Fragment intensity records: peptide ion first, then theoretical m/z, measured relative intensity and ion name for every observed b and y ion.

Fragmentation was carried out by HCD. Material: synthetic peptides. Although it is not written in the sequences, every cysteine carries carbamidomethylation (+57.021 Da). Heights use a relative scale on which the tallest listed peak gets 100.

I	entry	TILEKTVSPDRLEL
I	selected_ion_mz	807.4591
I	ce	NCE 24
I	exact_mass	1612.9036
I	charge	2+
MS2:
#1 215.139 = 27% [b2+]
#2 328.223 = 18% [b3+]
#3 457.266 = 35% [b4+]
#4 530.330 = 23% [y4+]
#5 579.330 = 17% [y10++]
#6 585.361 = 21% [b5+]
#7 620.848 = 9% [b11++]
#8 643.851 = 16% [y11++]
#9 677.390 = 19% [b12++]
#10 686.408 = 30% [b6+]
#11 700.393 = 72% [y12++]
#12 741.912 = 74% [b13++]
#13 742.409 = 87% [y6+]
#14 785.477 = 39% [b7+]
#15 829.441 = 92% [y7+]
#16 872.509 = 27% [b8+]
#17 928.510 = 39% [y8+]
#18 1029.557 = 100% [y9+]
#19 1084.589 = 15% [b10+]
#20 1157.652 = 27% [y10+]
#21 1286.695 = 12% [y11+]
#22 1399.779 = 13% [y12+]
END

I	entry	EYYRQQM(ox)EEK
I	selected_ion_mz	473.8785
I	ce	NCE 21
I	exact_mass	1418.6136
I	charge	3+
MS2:
#1 147.113 = 7% [y1+]
#2 276.155 = 7% [y2+]
#3 276.620 = 3% [y4++]
#4 293.113 = 3% [b2+]
#5 340.650 = 5% [y5++]
#6 404.679 = 3% [y6++]
#7 405.198 = 8% [y3+]
#8 482.729 = 100% [y7++]
#9 552.233 = 31% [y4+]
#10 564.261 = 82% [y8++]
#11 645.793 = 6% [y9++]
#12 680.292 = 9% [y5+]
#13 740.336 = 2% [b5+]
#14 808.351 = 8% [y6+]
END

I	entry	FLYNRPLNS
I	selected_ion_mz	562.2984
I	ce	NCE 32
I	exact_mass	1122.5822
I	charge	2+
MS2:
#1 106.050 = 2% [y1+]
#2 220.093 = 4% [y2+]
#3 261.160 = 15% [b2+]
#4 430.230 = 5% [y4+]
#5 586.331 = 5% [y5+]
#6 694.367 = 4% [b5+]
#7 700.374 = 24% [y6+]
#8 863.437 = 100% [y7+]
#9 904.504 = 4% [b7+]
#10 976.521 = 12% [y8+]
END

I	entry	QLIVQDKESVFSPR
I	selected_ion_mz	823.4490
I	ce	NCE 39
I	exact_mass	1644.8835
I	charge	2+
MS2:
#1 175.119 = 24% [y1+]
#2 242.150 = 100% [b2+]
#3 272.172 = 21% [y2+]
#4 355.234 = 39% [b3+]
#5 359.204 = 15% [y3+]
#6 454.302 = 4% [b4+]
#7 475.259 = 4% [y8++]
#8 506.272 = 14% [y4+]
#9 605.341 = 8% [y5+]
#10 646.336 = 7% [y11++]
#11 692.373 = 48% [y6+]
#12 821.415 = 33% [y7+]
#13 949.510 = 60% [y8+]
#14 1064.537 = 42% [y9+]
#15 1192.596 = 51% [y10+]
#16 1291.664 = 48% [y11+]
#17 1404.748 = 21% [y12+]
END

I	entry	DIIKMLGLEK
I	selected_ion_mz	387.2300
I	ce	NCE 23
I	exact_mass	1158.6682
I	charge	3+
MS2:
#1 147.113 = 5% [y1+]
#2 223.634 = 2% [y4++]
#3 229.118 = 15% [b2+]
#4 276.155 = 5% [y2+]
#5 342.202 = 2% [b3+]
#6 389.239 = 3% [y3+]
#7 409.744 = 28% [y7++]
#8 446.261 = 27% [y4+]
#9 466.286 = 100% [y8++]
#10 470.297 = 2% [b4+]
#11 522.828 = 1% [y9++]
#12 559.345 = 12% [y5+]
#13 601.338 = 8% [b5+]
#14 690.385 = 41% [y6+]
#15 818.480 = 9% [y7+]
END